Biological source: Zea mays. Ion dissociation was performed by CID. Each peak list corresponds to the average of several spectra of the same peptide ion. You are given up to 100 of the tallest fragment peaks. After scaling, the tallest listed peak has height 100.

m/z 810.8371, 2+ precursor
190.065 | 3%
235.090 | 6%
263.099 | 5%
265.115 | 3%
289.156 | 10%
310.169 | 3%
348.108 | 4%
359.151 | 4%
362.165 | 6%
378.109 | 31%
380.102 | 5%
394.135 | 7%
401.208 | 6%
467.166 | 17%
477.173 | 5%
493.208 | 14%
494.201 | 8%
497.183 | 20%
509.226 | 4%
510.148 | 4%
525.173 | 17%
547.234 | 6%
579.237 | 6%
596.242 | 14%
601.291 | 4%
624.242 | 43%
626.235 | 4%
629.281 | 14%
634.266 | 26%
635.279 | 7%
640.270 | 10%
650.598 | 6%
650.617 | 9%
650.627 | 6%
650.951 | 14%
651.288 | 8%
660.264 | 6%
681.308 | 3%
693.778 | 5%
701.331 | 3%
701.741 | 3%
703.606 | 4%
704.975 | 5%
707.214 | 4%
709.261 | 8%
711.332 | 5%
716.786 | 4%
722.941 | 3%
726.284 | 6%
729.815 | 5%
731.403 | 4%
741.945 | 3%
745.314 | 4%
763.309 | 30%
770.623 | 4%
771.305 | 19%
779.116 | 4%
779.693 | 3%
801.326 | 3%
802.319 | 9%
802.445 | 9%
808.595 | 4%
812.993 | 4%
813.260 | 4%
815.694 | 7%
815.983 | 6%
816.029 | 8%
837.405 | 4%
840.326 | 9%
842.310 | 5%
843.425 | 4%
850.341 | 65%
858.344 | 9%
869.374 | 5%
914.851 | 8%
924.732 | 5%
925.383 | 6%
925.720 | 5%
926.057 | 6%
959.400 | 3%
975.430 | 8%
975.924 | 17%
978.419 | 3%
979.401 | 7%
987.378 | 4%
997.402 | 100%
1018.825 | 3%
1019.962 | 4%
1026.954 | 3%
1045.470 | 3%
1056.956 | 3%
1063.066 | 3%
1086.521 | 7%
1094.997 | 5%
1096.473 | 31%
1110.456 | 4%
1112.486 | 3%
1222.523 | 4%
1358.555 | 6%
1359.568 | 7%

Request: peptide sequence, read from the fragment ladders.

From precursor m/z 810.8371 and charge 2+, the neutral mass comes to 1619.660 Da.

y series (read from the C-terminus; start 19.018, water plus a proton):
y 289.156: +270.138 = a gap that may be N + R (this step gives no order)
y 547.234: +258.078 = maybe E + E
y 634.266: +87.032 = S
y 763.309: +129.043 = E
y 850.341: +87.032 = S
y 997.402: +147.061 = F
y 1096.473: +99.071 = V
y 1358.555: +262.082 = a gap that may be D + F, or D + M(+15.99), or M + M (this step gives no order)
Interval from the last y ion to the full peptide (MH+): 262.11 = a gap that may be D + F, or V + Y (this step gives no order)

From a start of one proton (1.007), the b ions read from the N-terminal end:
b 378.109: +377.102 = an unread stretch
b 525.173: +147.064 = F
b 624.242: +99.069 = V
b 771.305: +147.063 = F
b 858.344: +87.039 = S
b 987.378: +129.034 = E

Given the precursor mass, the b ion at 378.109 and the y ion at 1358.555 break bonds that are 114.99 apart: D

Result: [262.11]DFVFSES[258.078][270.138], incomplete where a mass is shown.

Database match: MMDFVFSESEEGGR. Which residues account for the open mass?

262.11: MM, 262.081 by calculation
258.078: EE, 258.085 by calculation
270.138: GGR, 270.144 by calculation
The whole peptide comes to 1619.660 Da, against 1619.660 measured.

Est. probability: 99%
Assignments:
m/z 289.156: y3
m/z 547.234: y5
m/z 634.266: y6
m/z 763.309: y7
m/z 850.341: y8
m/z 997.402: y9
m/z 1096.473: y10
m/z 1358.555: y12
m/z 745.314: y13^2
m/z 378.109: b3
m/z 525.173: b4
m/z 624.242: b5
m/z 771.305: b6
m/z 858.344: b7
m/z 987.378: b8
m/z 979.401: y9-H2O
m/z 840.326: b7-H2O
m/z 235.090: a2
m/z 497.183: a4
m/z 596.242: a5
m/z 802.319: parent-NH3^2
m/z 263.099: int DF
m/z 362.165: int DFV
m/z 394.135: int MDF
m/z 493.208: int MDFV
m/z 509.226: int DFVF
m/z 635.279: y6 13C
m/z 1359.568: y12 13C